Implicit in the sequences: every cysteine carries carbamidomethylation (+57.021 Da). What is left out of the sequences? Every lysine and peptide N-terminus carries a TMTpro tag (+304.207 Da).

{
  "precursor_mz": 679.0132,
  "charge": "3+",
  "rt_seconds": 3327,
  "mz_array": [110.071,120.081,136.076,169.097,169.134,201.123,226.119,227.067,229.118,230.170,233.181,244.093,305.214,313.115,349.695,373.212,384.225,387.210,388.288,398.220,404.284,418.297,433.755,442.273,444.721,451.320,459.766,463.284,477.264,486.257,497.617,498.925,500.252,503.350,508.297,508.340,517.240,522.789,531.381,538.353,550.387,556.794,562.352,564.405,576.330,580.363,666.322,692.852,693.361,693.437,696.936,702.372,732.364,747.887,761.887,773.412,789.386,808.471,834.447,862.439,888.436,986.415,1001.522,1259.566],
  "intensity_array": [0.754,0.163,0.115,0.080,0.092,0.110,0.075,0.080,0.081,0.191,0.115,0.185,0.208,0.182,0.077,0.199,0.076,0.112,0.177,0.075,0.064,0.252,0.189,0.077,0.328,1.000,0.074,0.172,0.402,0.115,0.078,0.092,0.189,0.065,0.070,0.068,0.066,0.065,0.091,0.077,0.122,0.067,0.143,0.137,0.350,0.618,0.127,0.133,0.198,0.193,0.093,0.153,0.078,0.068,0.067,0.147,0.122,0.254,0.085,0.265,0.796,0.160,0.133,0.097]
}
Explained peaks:
451.32  y1 +K
580.36  y2 +E
808.47  y4 +DL
477.26  b2 +GD
576.33  b3 +V
986.42  b7
562.35  y2-H2O
459.77  y5-H2O 2+
702.37  b5-H3PO4
773.41  b6-H3PO4
888.44  b7-H3PO4
1001.52  b8-H3PO4
201.12  internal DI-CO
229.12  internal DI
244.09  internal QD
305.21  tag ion
Putative IDs:
  GDVGS(+79.97)ADIQDLEK [99%]
Elemental formula: C71[13C]14H142N17[15N]4O33P
Calculated monoisotopic mass: 2034.0168 Da
Explained intensity: 43%
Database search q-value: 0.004
Protein: Signal recognition particle receptor subunit beta (SRPRB, Q9Y5M8)
Protein positions: 253-265
Neutral mass: 2034.018 Da
Order not fixed by the main ion series: G1-D2, G4-D7, I8-Q9, D10-L11

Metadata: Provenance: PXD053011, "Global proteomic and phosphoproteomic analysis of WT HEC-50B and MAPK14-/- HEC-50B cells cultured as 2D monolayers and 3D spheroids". Derived from Homo sapiens. Proteins were cut into peptides with trypsin. The measurements used Orbitrap Exploris 480 as the mass spectrometer and HCD for fragmentation.